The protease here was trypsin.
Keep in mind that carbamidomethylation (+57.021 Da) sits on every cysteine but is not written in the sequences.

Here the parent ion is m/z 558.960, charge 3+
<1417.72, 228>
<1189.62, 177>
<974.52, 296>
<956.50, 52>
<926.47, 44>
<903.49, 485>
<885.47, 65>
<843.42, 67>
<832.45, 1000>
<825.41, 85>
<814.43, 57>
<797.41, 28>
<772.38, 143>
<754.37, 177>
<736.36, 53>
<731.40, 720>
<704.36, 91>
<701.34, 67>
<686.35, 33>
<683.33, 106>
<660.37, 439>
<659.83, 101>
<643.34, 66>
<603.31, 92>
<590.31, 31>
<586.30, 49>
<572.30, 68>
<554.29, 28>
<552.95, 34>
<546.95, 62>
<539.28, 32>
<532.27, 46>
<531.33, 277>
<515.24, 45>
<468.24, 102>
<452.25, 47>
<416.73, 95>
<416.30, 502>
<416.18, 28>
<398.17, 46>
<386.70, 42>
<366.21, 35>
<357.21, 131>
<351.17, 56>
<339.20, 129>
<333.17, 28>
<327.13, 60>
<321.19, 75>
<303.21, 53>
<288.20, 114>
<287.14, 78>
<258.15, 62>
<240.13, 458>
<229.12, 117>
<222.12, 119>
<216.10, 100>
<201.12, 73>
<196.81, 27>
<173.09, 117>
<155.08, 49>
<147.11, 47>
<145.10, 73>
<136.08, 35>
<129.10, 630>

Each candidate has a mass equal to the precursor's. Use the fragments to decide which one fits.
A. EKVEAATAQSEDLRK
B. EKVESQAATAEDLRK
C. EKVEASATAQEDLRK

Option: B; peptide: EKVESQAATAEDLRK. b and y ions matched in the spectrum: 10 for A, 21 for B and 10 for C.

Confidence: 99%
Peaks accounted for: 129.10 is y1-H2O, 145.10 is int(AT-CO), 147.11 is y1, 155.08 is int(AT-H2O), 173.09 is int(AT), 201.12 is int(VE-CO), 216.10 is int(SQ), 229.12 is int(VE), 240.13 is b2-H2O, 258.15 is b2, 287.14 is int(SQA), 303.21 is y2, 339.20 is b3-H2O, 357.21 is b3, 366.21 is y6++, 386.70 is b7++, 416.18 is int(ESQA), 416.30 is y3, 416.73 is y7++, 452.25 is y8++, 468.24 is b4-H2O, 531.33 is y4, 552.95 is prec-H2O+++, 586.30 is y11-H2O++, 643.34 is y5-NH3, 659.83 is y12++, 660.37 is y5, 683.33 is b6-H2O, 701.34 is b6, 731.40 is y6, 754.37 is b7-H2O, 772.38 is b7, 814.43 is y7-H2O, 825.41 is b8-H2O, 832.45 is y7, 843.42 is b8, 885.47 is y8-H2O, 903.49 is y8, 926.47 is b9-H2O, 956.50 is y9-H2O, 974.52 is y9, 1189.62 is y11, 1417.72 is y13